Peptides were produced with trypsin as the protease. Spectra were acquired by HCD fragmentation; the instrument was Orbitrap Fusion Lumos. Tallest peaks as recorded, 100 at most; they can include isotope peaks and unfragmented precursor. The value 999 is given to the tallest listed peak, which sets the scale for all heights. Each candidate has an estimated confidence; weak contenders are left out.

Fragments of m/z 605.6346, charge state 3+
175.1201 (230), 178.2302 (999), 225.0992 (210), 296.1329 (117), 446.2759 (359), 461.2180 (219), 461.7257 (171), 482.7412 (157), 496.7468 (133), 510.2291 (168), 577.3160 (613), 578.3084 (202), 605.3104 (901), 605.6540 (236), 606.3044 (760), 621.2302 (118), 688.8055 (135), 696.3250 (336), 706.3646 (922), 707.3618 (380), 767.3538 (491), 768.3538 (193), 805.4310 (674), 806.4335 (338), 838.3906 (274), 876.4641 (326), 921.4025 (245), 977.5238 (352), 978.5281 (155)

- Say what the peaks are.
  175.1201 y1, 225.0992 b2, 296.1329 b3, 446.2759 y4, 461.2180 b9-H2O++, 510.2291 b5, 577.3160 y5, 696.3250 b6, 706.3646 y6, 707.3618 y6 isotope, 767.3538 b7, 768.3538 b7 isotope, 805.4310 y7, 806.4335 y7 isotope, 838.3906 b8, 876.4641 y8, 977.5238 y9, 978.5281 y9 isotope

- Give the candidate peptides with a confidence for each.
  - SHAVDWAATAVEMGTLR (confidence 99%)

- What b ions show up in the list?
  b2, b3, b5, b6, b7 and b8.

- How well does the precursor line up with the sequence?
  m/z (calc) = 605.6333; error = +2.1 ppm.